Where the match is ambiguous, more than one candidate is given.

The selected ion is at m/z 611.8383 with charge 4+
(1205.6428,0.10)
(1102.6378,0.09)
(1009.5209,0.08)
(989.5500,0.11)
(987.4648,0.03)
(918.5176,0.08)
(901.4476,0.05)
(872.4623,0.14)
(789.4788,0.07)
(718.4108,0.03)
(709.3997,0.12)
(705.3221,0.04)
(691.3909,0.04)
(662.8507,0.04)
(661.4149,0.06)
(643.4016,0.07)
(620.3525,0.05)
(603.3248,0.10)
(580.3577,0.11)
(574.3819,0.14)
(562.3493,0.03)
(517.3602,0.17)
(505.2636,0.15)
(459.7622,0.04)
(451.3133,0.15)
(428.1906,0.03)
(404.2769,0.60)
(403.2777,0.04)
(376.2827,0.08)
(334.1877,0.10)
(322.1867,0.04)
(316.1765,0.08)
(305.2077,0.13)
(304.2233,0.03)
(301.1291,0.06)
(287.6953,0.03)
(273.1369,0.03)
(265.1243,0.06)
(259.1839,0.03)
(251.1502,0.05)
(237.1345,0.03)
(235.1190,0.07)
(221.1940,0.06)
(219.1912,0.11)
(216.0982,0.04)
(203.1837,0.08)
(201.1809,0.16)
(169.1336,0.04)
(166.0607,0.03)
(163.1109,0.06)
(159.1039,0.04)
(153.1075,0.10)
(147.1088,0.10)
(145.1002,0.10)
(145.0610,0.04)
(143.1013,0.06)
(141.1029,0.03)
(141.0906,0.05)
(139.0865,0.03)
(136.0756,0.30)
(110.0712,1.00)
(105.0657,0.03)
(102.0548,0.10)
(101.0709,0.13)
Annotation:
* 451.3133 = y1 +K[iTRAQ8plex]
* 580.3577 = y2 +E
* 709.3997 = y3 +E
* 872.4623 = y4 +Y
* 1009.5209 = y5 +H
* 505.2636 = y5 2+
* 1205.6428 = y7 +PV
* 603.3248 = y7 2+
* 404.2769 = b1 +[iTRAQ8plex]-V
* 517.3602 = b2 +L
* 574.3819 = b3 +G
* 661.4149 = b4 +S
* 789.4788 = b5 +Q
* 918.5176 = b6 +E
* 989.5500 = b7 +A
* 1102.6378 = b8 +L
* 620.3525 = b9 2+ +H
* 718.4108 = b11 2+ +PV
* 562.3493 = y2-H2O
* 691.3909 = y3-H2O
* 662.8507 = y8-H2O 2+
* 643.4016 = b4-H2O
* 376.2827 = a1
* 145.0610 = int. GS
* 216.0982 = int. SQ
* 235.1190 = int. HP
* 237.1345 = int. VH
* 251.1502 = int. LH
* 301.1291 = int. HY
* 322.1867 = int. ALH
* 334.1877 = int. HPV
* 101.0709 = imm Q
* 102.0548 = imm E
* 110.0712 = imm H
* 136.0756 = imm Y
Match: [iTRAQ8plex]-VLGSQEALHPVHYEEK[iTRAQ8plex]
Match confidence: 99%
Formula: C96[13C]14H174N28[15N]2O32; Theoretical neutral mass: 2443.3321 Da; Backbone bonds with an ion: 14 of 15; Protein: Amine oxidase (MAOA, A0A452EMC8); Location: 285-300; Residues the ladder does not order: P10-V11

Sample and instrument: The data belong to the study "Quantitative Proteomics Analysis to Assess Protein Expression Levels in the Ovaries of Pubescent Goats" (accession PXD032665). Organism(s): Capra hircus. The sample: strain: Anhui white goat; material: ovary; itraq mix: prepubertal and pubertal ovaries. Proteins were subjected to digestion with trypsin. Acquired on Q Exactive HF.